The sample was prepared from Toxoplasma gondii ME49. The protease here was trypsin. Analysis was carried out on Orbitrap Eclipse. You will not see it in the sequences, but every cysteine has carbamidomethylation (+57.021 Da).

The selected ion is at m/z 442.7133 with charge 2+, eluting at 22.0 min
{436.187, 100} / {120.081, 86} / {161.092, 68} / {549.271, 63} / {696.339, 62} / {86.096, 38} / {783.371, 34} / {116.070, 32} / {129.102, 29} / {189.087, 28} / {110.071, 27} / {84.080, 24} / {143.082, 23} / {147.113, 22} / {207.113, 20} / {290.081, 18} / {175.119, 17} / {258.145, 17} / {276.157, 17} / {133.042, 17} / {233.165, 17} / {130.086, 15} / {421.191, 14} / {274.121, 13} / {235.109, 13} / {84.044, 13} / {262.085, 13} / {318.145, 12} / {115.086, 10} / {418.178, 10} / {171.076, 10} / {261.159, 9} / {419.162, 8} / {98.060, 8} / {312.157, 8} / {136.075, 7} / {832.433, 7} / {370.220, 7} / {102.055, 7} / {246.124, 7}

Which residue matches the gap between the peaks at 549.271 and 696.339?
Observed 147.068, residue mass 147.068, matched to phenylalanine (F).

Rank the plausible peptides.
TSFICEK
Certainty: 0.99

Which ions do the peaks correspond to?
m/z 84.044: E-H2O immonium
m/z 84.080: K-NH3 immonium
m/z 86.096: L/I immonium
m/z 102.055: E immonium
m/z 120.081: F immonium
m/z 129.102: y1-H2O
m/z 130.086: y1-NH3
m/z 133.042: C(cam) immonium
m/z 147.113: y1
m/z 161.092: a2
m/z 171.076: b2-H2O
m/z 189.087: b2
m/z 207.113: int. SF-CO
m/z 233.165: int. FI-CO
m/z 235.109: int. SF
m/z 258.145: y2-H2O
m/z 261.159: int. FI
m/z 262.085: int. CE-CO
m/z 274.121: int. IC
m/z 276.157: y2
m/z 290.081: int. CE
m/z 318.145: b3-H2O
m/z 418.178: y3-H2O
m/z 419.162: y3-NH3
m/z 421.191: int. FIC
m/z 436.187: y3
m/z 549.271: y4
m/z 696.339: y5
m/z 783.371: y6

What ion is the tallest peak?
m/z 436.187 is due to y3, that is, the last 3 residues (CEK), charge 1+.

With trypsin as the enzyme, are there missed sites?
There are none.

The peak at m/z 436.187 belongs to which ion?
m/z 436.187 corresponds to y3, i.e. the last 3 residues (CEK), charge 1+.

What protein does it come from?
Uncharacterized protein (TGME49_221870, S8GJI9), residues 803 to 809.